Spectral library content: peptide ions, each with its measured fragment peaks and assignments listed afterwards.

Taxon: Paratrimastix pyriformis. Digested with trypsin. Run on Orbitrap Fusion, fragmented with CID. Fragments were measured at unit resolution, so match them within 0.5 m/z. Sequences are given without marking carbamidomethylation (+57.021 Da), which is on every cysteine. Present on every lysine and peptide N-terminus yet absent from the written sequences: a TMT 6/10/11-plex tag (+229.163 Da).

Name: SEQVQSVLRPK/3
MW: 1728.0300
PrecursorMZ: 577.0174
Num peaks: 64
230.09 88
248.25 36
306.81 20
317.30 21 b1
376.31 33 y1
435.73 71
444.77 40 b6^2+
446.27 89 b2
460.29 64
461.38 31
463.16 17
464.80 23 y6^2+
473.37 303 y2
474.33 31 y2 iso1
485.22 22
528.77 46
538.26 30
541.93 32
544.54 23
546.27 31 a3
550.24 18
555.89 35
557.44 37
559.34 20
561.08 35
562.57 17
565.07 32
566.93 40
567.90 42
570.34 18
571.13 173 prec-18^3+
612.41 85 y3-17
615.63 190
628.84 147 b9^2+
633.41 19
642.42 128 y9^2+
645.43 17
673.35 100 b4
677.23 21
686.52 163
706.82 78
716.85 62
717.58 36
725.50 60 y4-17
741.41 22
742.25 18
750.44 127
773.35 17
777.48 37
779.01 130
786.28 409
787.92 999
789.90 45
799.94 38
801.43 53 b5
870.38 51
888.57 26 b6
911.53 22
928.52 22 y6
969.59 34
987.48 17 b7
994.53 17
995.51 22
997.58 35
Probability correct: 99%

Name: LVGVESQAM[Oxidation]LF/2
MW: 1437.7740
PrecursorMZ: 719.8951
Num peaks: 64
279.15 73 y2
343.34 42 b1
376.26 70
426.22 40 y3
428.97 43
442.47 45
471.76 40
497.29 38 y4
507.43 317
541.15 42
547.21 63
571.82 69
580.76 999
581.56 72
598.37 77 b4
604.09 43
623.27 81
626.28 64
628.26 48
629.43 38
637.27 509
638.31 63
640.10 42
664.84 83
669.43 43
672.29 53
673.82 150
676.36 129
677.08 42
681.98 46
682.64 69
687.96 117
689.52 44
697.74 45
699.82 71
700.62 51
701.39 45
702.65 48
703.55 50
708.52 47
709.15 41
709.76 45
710.91 262 prec-18^2+
712.53 36
713.39 45
727.47 172 b5
736.09 37
740.38 40
751.56 47
752.37 162
756.07 82
756.93 202
789.60 58
790.54 49
812.71 48
819.18 102
833.83 53
852.54 56
856.26 44
857.07 50
942.43 99 b7
946.38 39
1013.72 52
1160.63 158 b9
Probability correct: 99%